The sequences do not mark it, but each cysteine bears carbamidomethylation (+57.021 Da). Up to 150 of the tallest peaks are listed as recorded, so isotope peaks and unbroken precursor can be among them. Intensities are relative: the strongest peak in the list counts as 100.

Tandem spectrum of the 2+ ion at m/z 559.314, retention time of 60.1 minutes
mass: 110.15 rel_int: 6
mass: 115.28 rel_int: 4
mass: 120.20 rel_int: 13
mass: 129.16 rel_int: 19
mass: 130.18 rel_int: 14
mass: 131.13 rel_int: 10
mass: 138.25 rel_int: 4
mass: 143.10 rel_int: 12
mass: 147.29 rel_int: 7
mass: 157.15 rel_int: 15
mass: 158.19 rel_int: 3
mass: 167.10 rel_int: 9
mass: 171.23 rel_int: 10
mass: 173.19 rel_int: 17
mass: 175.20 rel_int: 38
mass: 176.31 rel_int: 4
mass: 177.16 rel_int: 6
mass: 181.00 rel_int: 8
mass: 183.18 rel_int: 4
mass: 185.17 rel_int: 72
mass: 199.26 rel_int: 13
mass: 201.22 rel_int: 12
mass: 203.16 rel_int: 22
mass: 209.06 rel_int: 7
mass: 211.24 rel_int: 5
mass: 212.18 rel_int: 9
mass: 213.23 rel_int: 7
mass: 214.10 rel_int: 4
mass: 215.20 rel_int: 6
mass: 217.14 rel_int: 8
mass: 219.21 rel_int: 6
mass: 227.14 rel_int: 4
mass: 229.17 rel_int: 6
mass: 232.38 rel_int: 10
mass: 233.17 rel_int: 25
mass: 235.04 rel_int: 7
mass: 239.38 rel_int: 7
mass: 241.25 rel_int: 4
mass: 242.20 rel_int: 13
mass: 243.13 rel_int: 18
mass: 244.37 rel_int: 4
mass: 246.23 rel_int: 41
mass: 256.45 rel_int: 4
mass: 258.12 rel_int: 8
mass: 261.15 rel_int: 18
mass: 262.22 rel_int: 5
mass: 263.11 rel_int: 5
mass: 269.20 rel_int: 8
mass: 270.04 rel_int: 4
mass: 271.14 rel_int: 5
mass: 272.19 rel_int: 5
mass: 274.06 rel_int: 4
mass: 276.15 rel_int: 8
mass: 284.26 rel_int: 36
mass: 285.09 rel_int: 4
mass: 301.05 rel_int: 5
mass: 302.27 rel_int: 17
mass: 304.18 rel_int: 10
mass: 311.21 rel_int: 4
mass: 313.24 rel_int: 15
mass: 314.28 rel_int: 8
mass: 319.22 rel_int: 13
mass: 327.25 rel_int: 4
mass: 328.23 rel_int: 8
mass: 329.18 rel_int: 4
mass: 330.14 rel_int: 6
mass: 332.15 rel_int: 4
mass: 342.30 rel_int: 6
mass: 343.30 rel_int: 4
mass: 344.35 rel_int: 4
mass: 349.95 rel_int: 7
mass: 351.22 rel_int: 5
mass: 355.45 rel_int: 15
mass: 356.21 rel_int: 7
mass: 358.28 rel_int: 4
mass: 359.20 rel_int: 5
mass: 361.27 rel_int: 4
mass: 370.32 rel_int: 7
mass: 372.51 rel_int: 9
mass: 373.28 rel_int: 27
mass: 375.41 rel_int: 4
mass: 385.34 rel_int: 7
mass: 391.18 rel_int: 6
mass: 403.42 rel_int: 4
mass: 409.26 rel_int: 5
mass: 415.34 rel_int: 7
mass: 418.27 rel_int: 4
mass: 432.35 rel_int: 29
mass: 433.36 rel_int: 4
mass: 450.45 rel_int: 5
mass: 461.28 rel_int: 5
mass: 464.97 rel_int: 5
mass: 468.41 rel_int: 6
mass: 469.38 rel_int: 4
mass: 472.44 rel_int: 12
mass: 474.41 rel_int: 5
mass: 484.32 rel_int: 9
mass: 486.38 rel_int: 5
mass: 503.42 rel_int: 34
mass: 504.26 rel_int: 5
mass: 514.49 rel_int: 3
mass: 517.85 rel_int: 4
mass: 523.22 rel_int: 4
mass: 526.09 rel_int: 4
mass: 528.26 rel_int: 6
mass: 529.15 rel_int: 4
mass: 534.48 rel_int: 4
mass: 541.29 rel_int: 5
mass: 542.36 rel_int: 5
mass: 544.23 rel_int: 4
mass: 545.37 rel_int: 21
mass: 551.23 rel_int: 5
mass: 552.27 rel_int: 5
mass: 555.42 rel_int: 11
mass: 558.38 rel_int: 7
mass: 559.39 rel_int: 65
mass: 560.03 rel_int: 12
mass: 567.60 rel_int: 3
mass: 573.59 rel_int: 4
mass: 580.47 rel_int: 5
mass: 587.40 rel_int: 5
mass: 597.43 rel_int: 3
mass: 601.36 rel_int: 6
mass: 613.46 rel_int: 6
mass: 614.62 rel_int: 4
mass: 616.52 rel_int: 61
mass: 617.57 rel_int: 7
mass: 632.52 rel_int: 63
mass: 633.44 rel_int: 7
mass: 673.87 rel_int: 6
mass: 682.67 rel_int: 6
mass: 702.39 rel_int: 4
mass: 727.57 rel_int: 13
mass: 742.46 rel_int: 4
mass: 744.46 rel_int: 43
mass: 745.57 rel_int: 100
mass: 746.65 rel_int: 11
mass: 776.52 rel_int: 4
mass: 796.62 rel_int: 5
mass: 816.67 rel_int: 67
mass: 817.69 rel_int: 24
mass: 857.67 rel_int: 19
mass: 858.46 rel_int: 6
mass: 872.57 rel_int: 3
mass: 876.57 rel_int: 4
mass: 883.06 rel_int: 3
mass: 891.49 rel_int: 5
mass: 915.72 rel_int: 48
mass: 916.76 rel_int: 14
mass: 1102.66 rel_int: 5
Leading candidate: TTVALEALSGR
How sure: 99%
PTMs: none; Calculated mass: 1116.6139 Da; Bond coverage: 8 of 10; Residues whose order the peaks leave open: G10-R11
Peaks accounted for: y2+ = 232.38, y3+ = 319.22, y4+ = 432.35, y5+ = 503.42, y6+ = 632.52, y7+ = 745.57, y8+ = 816.67, y9+ = 915.72, b2+ = 203.16, b3+ = 302.27, b4+ = 373.28, y1-H2O+ = 157.15, y2-NH3+ = 215.20, y4-NH3+ = 415.34, b2-H2O+ = 185.17, b3-H2O+ = 284.26, b4-H2O+ = 355.45, b5-H2O+ = 468.41, b6-H2O+ = 597.43, y1+ or a2+ = 175.20, y4+ isotope = 433.36, y5+ isotope = 504.26, y6+ isotope = 633.44, y7+ isotope = 746.65, y8+ isotope = 817.69, y9+ isotope = 916.76

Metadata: The biological source of the sample is Deinococcus radiodurans R1 = ATCC 13939 = DSM 20539. Conditions of this sample: strain: R1 (ATCC 13939); material: whole-cell lysate; genotype: wild type; treatment: 8-oxoG-modified RNA bait; medium: TGY; time: harvested at OD600 0.8; extract: RNA affinity pull-down eluate. Proteins were subjected to digestion with trypsin. Precursor fragmentation: HCD. Fragment tolerance: 0.5 m/z.